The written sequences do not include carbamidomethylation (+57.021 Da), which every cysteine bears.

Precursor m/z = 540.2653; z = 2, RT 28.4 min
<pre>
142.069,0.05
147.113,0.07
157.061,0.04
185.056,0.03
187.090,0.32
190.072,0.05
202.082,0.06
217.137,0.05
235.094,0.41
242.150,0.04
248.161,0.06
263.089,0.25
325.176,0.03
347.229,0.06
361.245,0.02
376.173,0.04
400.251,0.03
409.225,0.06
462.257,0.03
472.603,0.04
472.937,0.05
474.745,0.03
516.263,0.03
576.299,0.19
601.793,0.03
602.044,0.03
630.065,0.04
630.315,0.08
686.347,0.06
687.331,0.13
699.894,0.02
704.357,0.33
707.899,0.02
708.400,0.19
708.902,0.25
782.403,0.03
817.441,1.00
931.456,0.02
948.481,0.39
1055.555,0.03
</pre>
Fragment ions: y1 at 147.113 | y3 at 347.229 | y4 at 462.257 | y5 at 576.299 | y6 at 704.357 | y7 at 817.441 | y7²⁺ at 409.225 | y8 at 948.481 | y8²⁺ at 474.745 | b2 at 263.089 | b3 at 376.173 | y6-H2O at 686.347 | y6-NH3 at 687.331 | y8-NH3 at 931.456 | a2 at 235.094 | int(LQ) at 242.150
Leading candidate: MMLQNDSLK, probability 0.99
Modified residues: none
Matched intensity: 66%
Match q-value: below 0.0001
Protein match: DNA annealing helicase and endonuclease ZRANB3 (ZRANB3, Q5FWF4)
Neutral mass: 1078.516 Da
Residues the ladder does not order: S7-L8

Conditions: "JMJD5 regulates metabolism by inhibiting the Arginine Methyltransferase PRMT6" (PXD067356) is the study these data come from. Species listed for the study: Homo sapiens and Mus musculus. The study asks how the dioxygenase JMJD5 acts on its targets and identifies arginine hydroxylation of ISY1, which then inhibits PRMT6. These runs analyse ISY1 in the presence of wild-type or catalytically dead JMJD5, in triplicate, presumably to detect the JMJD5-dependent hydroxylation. The peptides come from proteins digested with trypsin. Spectra were recorded on Orbitrap Fusion Lumos using HCD fragmentation.